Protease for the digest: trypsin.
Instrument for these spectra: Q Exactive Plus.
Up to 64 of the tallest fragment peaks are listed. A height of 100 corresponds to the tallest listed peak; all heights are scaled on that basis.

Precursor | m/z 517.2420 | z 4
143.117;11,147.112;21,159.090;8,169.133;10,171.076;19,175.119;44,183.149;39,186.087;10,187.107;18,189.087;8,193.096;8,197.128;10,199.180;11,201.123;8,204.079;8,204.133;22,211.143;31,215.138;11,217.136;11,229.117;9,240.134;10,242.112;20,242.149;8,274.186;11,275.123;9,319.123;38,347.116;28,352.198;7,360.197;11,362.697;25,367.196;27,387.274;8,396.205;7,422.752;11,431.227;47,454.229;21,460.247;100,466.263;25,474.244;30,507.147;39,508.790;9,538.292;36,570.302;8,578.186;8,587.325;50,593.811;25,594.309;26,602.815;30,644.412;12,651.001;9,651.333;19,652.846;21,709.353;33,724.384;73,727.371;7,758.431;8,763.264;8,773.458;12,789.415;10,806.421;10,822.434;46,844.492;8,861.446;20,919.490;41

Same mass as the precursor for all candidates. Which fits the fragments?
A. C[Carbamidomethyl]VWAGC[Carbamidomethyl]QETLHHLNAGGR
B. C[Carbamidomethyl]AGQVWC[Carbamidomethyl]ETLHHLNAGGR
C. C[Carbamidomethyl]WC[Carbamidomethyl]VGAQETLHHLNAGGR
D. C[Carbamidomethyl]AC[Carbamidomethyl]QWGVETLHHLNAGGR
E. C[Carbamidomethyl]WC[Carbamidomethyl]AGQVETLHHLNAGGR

E, that is, C[Carbamidomethyl]WC[Carbamidomethyl]AGQVETLHHLNAGGR. Matched b and y ions per candidate: 10 for A, 10 for B, 12 for C, 11 for D and 14 for E.

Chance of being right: 0.99
Peak annotations: y1 (175.119), y4 (360.197), y5 (474.244), y6 (587.325), y7 (724.384), y7^2 (362.697), y8 (861.446), y8^2 (431.227), y10^2 (538.292), y11^2 (602.815), b2 (347.116), b3 (507.147), b4 (578.186), b6 (763.264), y6-17 (570.302), y11-18^2 (593.811), a2 (319.123), internal GQ (186.087), internal TL-18 (197.128), internal VE-28 (201.123), internal TL (215.138), internal VE (229.117), internal HH (275.123), internal TLH (352.198), imm W (159.090), y11-18^2 iso1 (594.309)